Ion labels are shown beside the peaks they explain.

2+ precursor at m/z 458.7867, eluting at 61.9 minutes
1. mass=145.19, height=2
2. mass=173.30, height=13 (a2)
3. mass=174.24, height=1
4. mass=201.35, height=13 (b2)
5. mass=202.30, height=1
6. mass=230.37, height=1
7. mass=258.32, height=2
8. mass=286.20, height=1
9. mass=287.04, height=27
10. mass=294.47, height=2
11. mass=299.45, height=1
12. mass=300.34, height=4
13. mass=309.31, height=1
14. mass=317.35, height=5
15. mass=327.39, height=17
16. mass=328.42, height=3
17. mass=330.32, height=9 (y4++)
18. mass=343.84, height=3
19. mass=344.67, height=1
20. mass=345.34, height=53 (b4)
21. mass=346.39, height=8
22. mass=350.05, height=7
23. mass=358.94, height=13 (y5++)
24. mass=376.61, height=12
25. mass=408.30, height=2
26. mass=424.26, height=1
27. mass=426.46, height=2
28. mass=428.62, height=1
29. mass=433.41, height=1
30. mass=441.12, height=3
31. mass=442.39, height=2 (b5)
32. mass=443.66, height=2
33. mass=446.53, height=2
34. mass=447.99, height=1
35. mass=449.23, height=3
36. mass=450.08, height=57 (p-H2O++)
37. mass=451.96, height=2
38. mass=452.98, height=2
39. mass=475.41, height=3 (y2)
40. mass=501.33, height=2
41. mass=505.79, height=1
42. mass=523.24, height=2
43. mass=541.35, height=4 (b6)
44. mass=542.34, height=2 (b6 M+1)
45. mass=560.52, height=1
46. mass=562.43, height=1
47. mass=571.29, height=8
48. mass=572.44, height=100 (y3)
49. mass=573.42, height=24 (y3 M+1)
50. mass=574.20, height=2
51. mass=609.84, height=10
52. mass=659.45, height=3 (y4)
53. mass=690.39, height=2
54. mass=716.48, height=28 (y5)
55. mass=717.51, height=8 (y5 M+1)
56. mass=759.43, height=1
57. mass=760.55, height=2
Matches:
1. SIGSPVK[TMT6plex]	high, 95%
Formula: C38[13C]4H74N9[15N]O12
Monoisotopic mass: 915.5592 Da
Precursor error: -0.4 ppm
Matched intensity: 68%
Cleavages seen: 5 of 6
Observed mass: 915.559 Da

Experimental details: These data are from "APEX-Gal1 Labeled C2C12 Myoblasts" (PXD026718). The sample was taken from Mus musculus. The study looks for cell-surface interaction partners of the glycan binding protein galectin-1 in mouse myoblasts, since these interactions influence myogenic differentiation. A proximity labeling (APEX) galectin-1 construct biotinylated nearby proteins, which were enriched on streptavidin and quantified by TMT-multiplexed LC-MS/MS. Sample conditions: strain: C2C12; material: myoblast cells; treatment: APEX-galectin-1 proximity labeling; extract: streptavidin enrichment of biotinylated proteins. Digestion was done with trypsin. Instrument: Orbitrap Fusion (fragmentation by CID). The fragment scans are low resolution (about ±0.5 m/z).